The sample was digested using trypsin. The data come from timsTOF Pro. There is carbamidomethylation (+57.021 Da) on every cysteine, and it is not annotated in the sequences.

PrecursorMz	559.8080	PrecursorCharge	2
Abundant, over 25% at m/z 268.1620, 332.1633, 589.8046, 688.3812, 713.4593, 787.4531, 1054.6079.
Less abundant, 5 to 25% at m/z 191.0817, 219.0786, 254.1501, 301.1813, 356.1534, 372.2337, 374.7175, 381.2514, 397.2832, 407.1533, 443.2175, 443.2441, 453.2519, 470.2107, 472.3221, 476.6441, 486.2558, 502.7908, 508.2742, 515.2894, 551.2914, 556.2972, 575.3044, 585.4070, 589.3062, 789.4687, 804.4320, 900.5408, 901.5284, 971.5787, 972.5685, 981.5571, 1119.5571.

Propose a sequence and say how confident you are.
M[+15.9949]AIVLDDVVK, probability 0.99

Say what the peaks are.
575.3044 y5, 688.3812 y6, 787.4531 y7, 900.5408 y8, 971.5787 y9, 219.0786 b2, 332.1633 b3, 443.2441 y4-17, 191.0817 a2, 551.2914 prec-17^2, 397.2832 internal-AIVL

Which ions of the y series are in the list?
y5, y6, y7, y8 and y9.

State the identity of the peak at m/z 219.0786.
m/z 219.0786 = b2; the first 2 residues (MA), charge 1+.